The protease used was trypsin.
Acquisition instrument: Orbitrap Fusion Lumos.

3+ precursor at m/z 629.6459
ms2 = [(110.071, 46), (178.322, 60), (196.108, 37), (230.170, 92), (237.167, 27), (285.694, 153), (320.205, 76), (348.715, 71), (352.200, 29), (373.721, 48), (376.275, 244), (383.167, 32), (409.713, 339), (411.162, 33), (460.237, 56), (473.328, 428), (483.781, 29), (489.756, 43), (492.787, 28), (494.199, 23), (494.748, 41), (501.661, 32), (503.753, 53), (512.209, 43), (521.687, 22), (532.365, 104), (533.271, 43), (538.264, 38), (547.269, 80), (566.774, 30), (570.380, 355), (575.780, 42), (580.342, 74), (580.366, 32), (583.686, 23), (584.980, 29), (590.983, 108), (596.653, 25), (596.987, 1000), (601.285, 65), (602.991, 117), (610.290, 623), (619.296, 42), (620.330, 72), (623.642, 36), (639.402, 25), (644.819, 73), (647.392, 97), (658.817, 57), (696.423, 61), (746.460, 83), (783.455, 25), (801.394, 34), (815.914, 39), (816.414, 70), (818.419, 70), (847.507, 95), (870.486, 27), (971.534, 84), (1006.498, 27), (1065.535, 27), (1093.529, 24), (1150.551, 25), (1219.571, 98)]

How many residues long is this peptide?
Peptide length = 13 residues.

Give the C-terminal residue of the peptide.
K, lysine.

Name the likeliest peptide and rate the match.
- [TMT6plex]-RTSEDTSSGS[Phospho]PPK[TMT6plex] 99%

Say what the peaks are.
230.17  intact tag
237.17  y2++
285.69  y3++
320.21  y4-H3PO4++
348.72  y5-H3PO4++
352.20  b4++
376.28  y1
409.71  b5++
460.24  b6++
473.33  y2
494.75  b7-H2O++
503.75  b7++
538.26  b8-H2O++
547.27  b8++
566.77  b9-H2O++
570.38  y3
575.78  b9++
596.99  precursor-H3PO4+++
610.29  b10-H3PO4++
623.64  precursor-H2O+++
639.40  y4-H3PO4
658.82  b11-H3PO4++
696.42  y5-H3PO4
783.46  y6-H3PO4
801.39  b5-NH3
818.42  b5
870.49  y7-H3PO4
971.53  y8-H3PO4
1006.50  b7
1065.54  a8
1093.53  b8
1150.55  b9
1219.57  b10-H3PO4

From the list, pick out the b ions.
b4, b5, b6, b7, b8 and b9.